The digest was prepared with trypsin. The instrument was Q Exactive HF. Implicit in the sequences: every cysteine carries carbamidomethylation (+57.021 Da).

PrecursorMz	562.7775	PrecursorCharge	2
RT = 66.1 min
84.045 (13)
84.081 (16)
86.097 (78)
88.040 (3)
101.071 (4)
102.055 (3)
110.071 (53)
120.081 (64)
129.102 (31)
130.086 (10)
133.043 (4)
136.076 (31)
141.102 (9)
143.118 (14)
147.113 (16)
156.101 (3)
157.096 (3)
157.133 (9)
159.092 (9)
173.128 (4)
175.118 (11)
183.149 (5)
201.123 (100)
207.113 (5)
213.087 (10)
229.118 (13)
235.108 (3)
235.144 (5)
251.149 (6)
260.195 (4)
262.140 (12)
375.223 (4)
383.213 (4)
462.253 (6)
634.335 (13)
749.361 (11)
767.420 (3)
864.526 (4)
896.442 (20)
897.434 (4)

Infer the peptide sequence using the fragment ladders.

Precursor m/z 562.7775, charge 2+, neutral mass 1123.540 Da.

Reading the y ions from the C-terminus, with water plus a proton (19.018) as the start:
y1 147.113: +128.095 = K
y2 262.140: +115.027 = D
y3 375.223: +113.083 = L/I
y4 462.253: +87.030 = S
y6 634.335: +172.082 = a gap that may be A + T (this step gives no order)
y7 749.361: +115.026 = D
y8 896.442: +147.081 = F
How far from the last y ion to MH+? 228.11 = a gap that may be D + L/I, or E + V, or M + P, or N + N (this step gives no order)

Together the steps give [228.11]FD[172.082]SLDK, with each open stretch written as its mass. Read L as L or I.

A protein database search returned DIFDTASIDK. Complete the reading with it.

The gap of 228.11 is DI, calculated 228.111.
The gap of 172.082 is TA, calculated 172.085.
Total: 1123.540 Da calculated, 1123.540 Da from the precursor.

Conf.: secure
Fragment ions: 84.081 immonium K-NH3, 86.097 immonium L/I, 88.040 a1, 120.081 immonium F, 129.102 y1-H2O, 130.086 y1-NH3, 147.113 y1, 201.123 a2, 229.118 b2, 262.140 y2, 375.223 y3, 462.253 y4, 634.335 y6, 749.361 y7, 896.442 y8